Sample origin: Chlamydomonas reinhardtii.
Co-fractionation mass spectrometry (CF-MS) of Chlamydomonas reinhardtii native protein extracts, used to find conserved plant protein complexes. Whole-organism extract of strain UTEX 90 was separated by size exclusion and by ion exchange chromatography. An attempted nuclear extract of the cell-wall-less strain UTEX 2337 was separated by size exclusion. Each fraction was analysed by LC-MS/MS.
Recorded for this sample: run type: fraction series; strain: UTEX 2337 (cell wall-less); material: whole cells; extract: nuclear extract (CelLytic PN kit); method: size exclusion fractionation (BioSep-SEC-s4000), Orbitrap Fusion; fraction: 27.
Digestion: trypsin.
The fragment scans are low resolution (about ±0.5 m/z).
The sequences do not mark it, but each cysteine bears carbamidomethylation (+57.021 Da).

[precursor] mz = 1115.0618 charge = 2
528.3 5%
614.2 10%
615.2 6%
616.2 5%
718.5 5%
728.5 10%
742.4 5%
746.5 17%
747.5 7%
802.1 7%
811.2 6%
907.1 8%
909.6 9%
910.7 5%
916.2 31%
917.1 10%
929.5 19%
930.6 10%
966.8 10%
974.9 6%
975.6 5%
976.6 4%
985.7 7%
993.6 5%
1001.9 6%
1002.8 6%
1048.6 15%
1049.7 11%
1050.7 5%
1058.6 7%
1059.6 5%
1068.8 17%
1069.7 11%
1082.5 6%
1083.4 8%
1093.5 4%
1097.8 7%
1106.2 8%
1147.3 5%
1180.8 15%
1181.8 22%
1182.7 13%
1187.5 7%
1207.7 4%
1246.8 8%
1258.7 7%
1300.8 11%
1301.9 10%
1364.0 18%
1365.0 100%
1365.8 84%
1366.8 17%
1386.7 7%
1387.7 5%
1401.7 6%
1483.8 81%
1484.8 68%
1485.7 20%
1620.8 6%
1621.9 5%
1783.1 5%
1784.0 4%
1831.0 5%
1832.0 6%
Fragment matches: y11 at 929.5, y13 +EE at 1187.5, y14 +A at 1258.7, y16 +GA at 1386.7, y17 +P at 1483.8, y17++ at 742.4, y18 +H at 1620.8, y18++ at 811.2, y20 +PL at 1831.0, y20++ at 916.2, y21++ +T at 966.8, b7 at 746.5, b13 at 1300.8, b19 at 1783.1, b7-H2O at 728.5, a7 at 718.5, p-H2O++ at 1106.2, b7 13C at 747.5, y11 13C at 930.6, b13 13C at 1301.9, y16 13C at 1387.7, y17 13C at 1484.8, y18 13C at 1621.9, b19 13C at 1784.0, y20 13C at 1832.0
Proposed peptide: ILATPLHPGAAEEPAGGAEGASGR (high)
PTMs: none
Molecular formula: C95H153N29O33
Theoretical neutral mass: 2228.1186 Da
Intensity explained: 41%
Bonds covered: 9 of 23
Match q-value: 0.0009
Protein's organism: Chlamydomonas reinhardtii